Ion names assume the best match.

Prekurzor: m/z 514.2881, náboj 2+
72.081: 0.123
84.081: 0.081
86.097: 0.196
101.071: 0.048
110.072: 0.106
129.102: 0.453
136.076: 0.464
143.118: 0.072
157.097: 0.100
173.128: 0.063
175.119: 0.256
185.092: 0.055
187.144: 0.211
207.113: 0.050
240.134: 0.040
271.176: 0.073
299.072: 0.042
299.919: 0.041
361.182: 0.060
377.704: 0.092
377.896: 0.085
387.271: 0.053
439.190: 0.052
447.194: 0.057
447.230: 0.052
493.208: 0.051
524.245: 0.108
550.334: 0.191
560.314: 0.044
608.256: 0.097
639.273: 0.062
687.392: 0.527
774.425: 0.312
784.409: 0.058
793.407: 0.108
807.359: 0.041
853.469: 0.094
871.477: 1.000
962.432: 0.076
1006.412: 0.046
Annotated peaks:
- immonium V, 72.081
- immonium L/I, 86.097
- immonium H, 110.072
- a2, 129.102
- immonium Y, 136.076
- b2, 157.097
- y1, 175.119
- int. PS, 185.092
- y3, 387.271
- y4, 550.334
- y5, 687.392
- y6, 774.425
- y7, 871.477
First choice: GVPSHYLVR
Posterior probability: 99%
Not ruled out: none close
Molecular formula: C47H74N14O12
Theoretical neutral mass: 1026.5611 Da
Error: +0.6 ppm
Matched intensity: 67%
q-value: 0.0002
Protein's organism: Nitrososphaera viennensis
Observed mass: 1026.562 Da
Residues the ladder does not order: G1-V2, L7-V8

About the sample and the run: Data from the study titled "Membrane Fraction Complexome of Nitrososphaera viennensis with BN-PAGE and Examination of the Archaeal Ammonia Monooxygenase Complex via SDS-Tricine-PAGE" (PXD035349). The material is from Nitrososphaera viennensis EN76. Conditions of this sample: strain: EN76; material: membrane fraction; medium: freshwater medium with ammonium chloride and pyruvate; setting: continuous bioreactor culture; extract: n-dodecyl-beta-D-maltoside solubilised membrane proteins, gel bands. Cleaved with trypsin. MS used: Q Exactive HF. Peaks come from MaxQuant's processed lists, in which most multiply charged fragments are given as 1+.